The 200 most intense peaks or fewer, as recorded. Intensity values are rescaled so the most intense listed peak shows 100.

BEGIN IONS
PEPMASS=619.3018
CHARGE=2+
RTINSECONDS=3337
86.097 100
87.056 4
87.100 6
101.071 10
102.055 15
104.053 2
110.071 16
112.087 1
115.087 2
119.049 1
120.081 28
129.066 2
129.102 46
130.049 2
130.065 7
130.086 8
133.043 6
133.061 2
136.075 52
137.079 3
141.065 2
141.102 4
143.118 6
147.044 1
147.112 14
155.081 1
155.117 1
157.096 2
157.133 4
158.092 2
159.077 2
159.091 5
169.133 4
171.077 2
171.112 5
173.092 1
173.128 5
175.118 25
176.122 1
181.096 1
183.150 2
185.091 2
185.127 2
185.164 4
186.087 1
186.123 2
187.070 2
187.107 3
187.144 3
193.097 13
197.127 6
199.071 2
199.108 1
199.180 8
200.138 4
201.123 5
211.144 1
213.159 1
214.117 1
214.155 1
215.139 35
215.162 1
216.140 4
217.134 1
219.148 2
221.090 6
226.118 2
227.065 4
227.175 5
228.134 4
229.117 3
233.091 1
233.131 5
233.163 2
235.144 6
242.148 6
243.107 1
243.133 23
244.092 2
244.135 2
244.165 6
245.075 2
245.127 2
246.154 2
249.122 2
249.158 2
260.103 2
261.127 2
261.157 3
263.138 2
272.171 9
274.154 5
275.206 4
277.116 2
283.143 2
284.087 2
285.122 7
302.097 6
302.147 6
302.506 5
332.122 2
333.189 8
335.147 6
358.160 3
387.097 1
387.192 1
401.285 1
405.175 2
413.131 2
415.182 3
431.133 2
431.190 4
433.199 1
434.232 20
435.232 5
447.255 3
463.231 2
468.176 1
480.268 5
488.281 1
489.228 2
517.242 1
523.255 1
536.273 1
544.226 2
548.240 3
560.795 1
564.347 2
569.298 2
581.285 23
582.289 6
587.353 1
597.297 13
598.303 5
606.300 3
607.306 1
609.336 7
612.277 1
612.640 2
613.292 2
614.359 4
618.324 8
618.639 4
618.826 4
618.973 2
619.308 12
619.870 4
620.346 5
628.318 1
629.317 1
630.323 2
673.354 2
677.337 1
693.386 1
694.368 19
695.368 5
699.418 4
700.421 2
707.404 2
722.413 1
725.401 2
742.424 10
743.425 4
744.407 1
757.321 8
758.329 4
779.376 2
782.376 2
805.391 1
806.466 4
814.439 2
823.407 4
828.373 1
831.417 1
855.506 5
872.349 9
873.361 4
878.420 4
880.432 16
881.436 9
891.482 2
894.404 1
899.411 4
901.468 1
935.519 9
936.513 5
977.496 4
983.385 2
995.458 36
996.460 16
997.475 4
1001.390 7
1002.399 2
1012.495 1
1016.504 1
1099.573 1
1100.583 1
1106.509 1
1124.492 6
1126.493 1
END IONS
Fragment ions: 86.097 -> imm(L/I) | 87.100 -> imm(L/I) isotope | 102.055 -> imm(E) | 112.087 -> imm(R-NH3) | 120.081 -> imm(F) | 133.043 -> imm(C(cam)) | 158.092 -> y1-NH3 | 175.118 -> y1 | 176.122 -> y1 isotope | 215.139 -> a2 | 216.140 -> a2 isotope | 243.133 -> b2 | 244.135 -> b2 isotope | 284.087 -> int. EDG-H2O | 302.097 -> int. EDG | 335.147 -> y2 | 358.160 -> b3 | 415.182 -> b4 | 489.228 -> y8-H2O++ | 544.226 -> b5 | 581.285 -> y4 | 582.289 -> y4 isotope | 677.337 -> y5-NH3 | 694.368 -> y5 | 695.368 -> y5 isotope | 823.407 -> y6 | 880.432 -> y7 | 881.436 -> y7 isotope | 995.458 -> y8 | 996.460 -> y8 isotope | 1124.492 -> y9
Interpretation: LEDGEIFVC[Carbamidomethyl]R - 90%
Mods: carbamidomethylation on C9 | Share of listed intensity explained: 38% | Bond coverage: 8 of 9 | From protein: Farnesoic acid O-methyl transferase domain-containing protein (100123099, A0A7M7G815) | Species: Nasonia vitripennis | Order taken from the database: F7-V8
Likely also present: KLLQMAGIEDC[Carbamidomethyl]YTSAR (3+), giving 246.154 -> y2 | 333.189 -> y3 | 434.232 -> y4 | 597.297 -> y5 | 742.424 -> b7 | 855.506 -> b8 | 872.349 -> y7 | 1001.390 -> y8 | 1099.573 -> b10

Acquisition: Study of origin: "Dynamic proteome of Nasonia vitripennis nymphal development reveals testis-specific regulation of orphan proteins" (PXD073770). Sampled organism(s): Nasonia vitripennis. Enzyme used for proteolysis: trypsin. Source instrument: Q Exactive HF.